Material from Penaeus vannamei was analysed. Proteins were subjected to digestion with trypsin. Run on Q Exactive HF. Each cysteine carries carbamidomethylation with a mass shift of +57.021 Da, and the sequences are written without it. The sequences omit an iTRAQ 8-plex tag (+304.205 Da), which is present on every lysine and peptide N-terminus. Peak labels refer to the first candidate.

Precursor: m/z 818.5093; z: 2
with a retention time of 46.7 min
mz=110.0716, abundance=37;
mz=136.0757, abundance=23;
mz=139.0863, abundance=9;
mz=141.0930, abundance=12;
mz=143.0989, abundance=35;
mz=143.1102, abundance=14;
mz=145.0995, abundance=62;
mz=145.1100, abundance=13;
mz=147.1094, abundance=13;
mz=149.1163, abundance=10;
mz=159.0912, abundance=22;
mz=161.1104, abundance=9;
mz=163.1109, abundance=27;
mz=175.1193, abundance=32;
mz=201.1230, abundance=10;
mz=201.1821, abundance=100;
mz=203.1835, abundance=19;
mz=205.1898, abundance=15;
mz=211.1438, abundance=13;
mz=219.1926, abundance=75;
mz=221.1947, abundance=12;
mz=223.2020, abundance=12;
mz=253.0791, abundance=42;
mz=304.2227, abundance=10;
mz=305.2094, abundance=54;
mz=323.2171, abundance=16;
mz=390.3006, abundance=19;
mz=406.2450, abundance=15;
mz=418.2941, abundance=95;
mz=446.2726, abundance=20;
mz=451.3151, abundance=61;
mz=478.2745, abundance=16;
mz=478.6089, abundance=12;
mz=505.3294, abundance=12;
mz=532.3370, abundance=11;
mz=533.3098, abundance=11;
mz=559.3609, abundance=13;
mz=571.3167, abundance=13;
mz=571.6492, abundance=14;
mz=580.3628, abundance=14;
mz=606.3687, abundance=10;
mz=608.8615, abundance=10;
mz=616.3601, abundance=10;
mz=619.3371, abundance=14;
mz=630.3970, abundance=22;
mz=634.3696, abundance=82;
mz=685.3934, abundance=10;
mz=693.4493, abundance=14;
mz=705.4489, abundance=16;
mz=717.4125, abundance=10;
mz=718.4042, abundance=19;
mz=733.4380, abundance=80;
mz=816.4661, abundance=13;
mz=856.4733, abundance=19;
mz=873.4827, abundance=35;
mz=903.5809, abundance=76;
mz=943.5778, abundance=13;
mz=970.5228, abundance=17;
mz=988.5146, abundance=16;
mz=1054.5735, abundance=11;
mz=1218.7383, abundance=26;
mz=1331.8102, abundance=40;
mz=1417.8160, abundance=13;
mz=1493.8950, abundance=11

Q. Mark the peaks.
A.
mz,ion
451.3151,y(1) +K
580.3628,y(2) +E
693.4493,y(3) +L
903.5809,y(5) +PL
1218.7383,y(8) +SEV
418.2941,b(1) +I
505.3294,b(2) +S
634.3696,b(3) +E
733.4380,b(4) +V
943.5778,b(6) +PL
616.3601,b(3)-H2O
390.3006,a(1)
606.3687,a(3)
705.4489,a(4)

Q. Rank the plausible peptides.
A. ISEVPLLEK (near certain)

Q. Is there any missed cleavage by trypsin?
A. None.